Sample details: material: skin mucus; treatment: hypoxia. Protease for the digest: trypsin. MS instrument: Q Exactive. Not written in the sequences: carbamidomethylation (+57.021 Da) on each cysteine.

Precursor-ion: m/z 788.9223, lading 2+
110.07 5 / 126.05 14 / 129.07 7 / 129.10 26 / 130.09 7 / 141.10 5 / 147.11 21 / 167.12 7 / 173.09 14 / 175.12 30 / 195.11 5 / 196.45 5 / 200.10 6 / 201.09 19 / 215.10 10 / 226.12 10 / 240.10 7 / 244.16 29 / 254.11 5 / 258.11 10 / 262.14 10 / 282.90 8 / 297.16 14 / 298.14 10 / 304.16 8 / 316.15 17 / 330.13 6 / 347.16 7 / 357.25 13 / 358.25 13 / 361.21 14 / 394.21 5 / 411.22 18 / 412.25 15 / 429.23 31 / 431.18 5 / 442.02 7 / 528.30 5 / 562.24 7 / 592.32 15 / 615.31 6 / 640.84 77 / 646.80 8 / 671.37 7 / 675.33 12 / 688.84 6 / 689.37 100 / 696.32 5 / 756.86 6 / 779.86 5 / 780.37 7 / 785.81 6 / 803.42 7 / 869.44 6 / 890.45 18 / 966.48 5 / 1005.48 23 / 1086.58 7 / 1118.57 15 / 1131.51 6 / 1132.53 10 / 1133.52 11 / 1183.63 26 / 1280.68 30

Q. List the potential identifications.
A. AGAPPPSGSAISTAPAPK
Confidence in the match: near certain, 99%

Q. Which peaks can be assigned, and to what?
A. 129.07: b2 | 129.10: y1-H2O | 130.09: y1-NH3 | 147.11: y1 | 167.12: int. PP-CO | 173.09: int. TA | 195.11: int. PP | 200.10: b3 | 226.12: int. GAP | 244.16: y2 | 297.16: b4 | 394.21: b5 | 412.25: y4 | 592.32: y13(2+) | 640.84: y14(2+) | 671.37: y7 | 689.37: y15(2+) | 1086.58: y12 | 1183.63: y13 | 1280.68: y14